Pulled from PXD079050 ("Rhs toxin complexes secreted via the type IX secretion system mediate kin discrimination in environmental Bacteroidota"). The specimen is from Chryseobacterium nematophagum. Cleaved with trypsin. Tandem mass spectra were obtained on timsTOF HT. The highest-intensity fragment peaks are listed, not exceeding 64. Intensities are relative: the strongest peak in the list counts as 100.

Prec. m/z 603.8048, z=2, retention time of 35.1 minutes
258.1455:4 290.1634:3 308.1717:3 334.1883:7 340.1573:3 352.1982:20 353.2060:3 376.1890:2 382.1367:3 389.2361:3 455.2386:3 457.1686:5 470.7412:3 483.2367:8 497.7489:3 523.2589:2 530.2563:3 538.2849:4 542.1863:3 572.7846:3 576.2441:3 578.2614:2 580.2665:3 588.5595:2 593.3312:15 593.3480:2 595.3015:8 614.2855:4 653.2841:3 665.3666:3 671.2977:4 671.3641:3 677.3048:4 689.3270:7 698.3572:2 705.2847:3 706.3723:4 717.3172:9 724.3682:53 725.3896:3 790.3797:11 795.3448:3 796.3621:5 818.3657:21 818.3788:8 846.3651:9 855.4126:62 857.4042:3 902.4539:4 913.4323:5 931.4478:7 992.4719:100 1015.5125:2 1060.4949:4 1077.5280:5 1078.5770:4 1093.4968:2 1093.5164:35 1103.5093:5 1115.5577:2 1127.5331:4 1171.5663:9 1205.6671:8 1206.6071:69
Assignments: 258.1455: y2-H2O, 334.1883: b3-H2O, 352.1982: b3, 389.2361: y3, 457.1686: HMMG internal, 483.2367: b4, 593.3312: y5, 595.3015: precursor-NH3++, 614.2855: b5, 653.2841: b6-H2O, 671.2977: b6, 706.3723: y6-H2O, 724.3682: y6, 818.3657: b7, 855.4126: y7, 913.4323: b8-H2O, 931.4478: b8, 992.4719: y8, 1060.4949: b9, 1093.5164: y9, 1206.6071: precursor
ID: LTHMMGFLEK
Confidence: secure
Mods: none
Molecular formula: C54H87N13O14S2
Theoretical neutral mass: 1205.5937 Da
Precursor mass error: +1.1 ppm
Explained intensity: 72%
Bond coverage: 9 of 9
From protein: Beta-glucosidase (D1632_13005, A0A3M7L715)
Species: Chryseobacterium nematophagum
Measured neutral mass: 1205.595 Da
Order not shown by the fragments: none